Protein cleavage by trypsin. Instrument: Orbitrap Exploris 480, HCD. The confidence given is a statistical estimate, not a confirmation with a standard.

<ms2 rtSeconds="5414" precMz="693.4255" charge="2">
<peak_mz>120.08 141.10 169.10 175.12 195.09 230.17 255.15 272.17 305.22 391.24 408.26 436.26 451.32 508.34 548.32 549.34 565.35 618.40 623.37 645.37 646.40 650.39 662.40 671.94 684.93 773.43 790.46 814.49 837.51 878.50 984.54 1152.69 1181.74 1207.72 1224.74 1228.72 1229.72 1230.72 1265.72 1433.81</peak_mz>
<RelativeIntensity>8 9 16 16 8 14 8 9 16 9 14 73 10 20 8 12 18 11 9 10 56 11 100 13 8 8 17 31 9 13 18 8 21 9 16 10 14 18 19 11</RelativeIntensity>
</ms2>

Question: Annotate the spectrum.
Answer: y1 451.32, y2 508.34, y3 623.37, y5 837.51, b1 436.26, b2 549.34, b3 650.39, b5 878.50, a1 408.26, tag ion 305.22

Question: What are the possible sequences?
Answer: [+304.2071]-MITIDGK[+304.2071] - 0.99